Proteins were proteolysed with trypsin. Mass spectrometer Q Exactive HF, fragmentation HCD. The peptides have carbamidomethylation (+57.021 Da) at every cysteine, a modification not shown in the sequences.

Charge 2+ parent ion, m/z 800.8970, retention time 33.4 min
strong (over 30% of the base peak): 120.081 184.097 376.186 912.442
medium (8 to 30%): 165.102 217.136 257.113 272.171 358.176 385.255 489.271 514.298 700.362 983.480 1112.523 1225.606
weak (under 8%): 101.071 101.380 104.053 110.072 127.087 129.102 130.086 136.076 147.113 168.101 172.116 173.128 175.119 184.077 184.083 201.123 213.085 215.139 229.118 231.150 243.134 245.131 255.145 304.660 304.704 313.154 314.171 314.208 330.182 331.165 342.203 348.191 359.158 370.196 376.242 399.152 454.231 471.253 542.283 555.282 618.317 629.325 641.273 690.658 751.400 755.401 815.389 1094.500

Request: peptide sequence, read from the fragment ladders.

The precursor m/z of 800.8970 at charge 2+ translates to a neutral mass of 1599.779 Da.

y series, read from the C-terminus, starting from water plus a proton (19.018):
y1 175.119: +156.101 = R
y2 272.171: +97.052 = P
y3 385.255: +113.084 = L/I
y4 514.298: +129.043 = E
y5 629.325: +115.027 = D
y6 700.362: +71.037 = A
y7 815.389: +115.027 = D
y8 912.442: +97.053 = P
y9 983.480: +71.038 = A
y10 1112.523: +129.043 = E
y11 1225.606: +113.083 = L/I
The last y ion falls 375.18 short of MH+, which corresponds to a gap (residues unknown)

Here is the b series, read from the N-terminus and starting from a proton (1.007):
b? 376.186: +375.179 = a gap (residues unknown)
b? 489.271: +113.085 = L/I
b? 618.317: +129.046 = E

These steps get as far as [375.179]LEAPDADELPR, leaving the gaps open. L = Leu or Ile.

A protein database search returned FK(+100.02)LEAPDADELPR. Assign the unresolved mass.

The gap of 375.179 is FK(+100.02), calculated 375.179.
Total: 1599.778 Da calculated, 1599.779 Da from the precursor.

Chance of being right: 0.99
Explained peaks: 120.08: F immonium; 175.12: y1; 213.09: int PD; 215.14: int LE-CO; 243.13: int LE; 255.15: y2-NH3; 272.17: y2; 314.17: int LEA; 314.21: int K(+100.02)L-CO; 342.20: int K(+100.02)L; 348.19: a2; 358.18: b2-H2O; 359.16: b2-NH3; 376.19: b2; 385.26: y3; 399.15: int PDAD; 489.27: b3; 514.30: y4; 542.28: int K(+100.02)LEA; 618.32: b4; 629.33: y5; 700.36: y6; 815.39: y7; 912.44: y8; 983.48: y9; 1112.52: y10; 1225.61: y11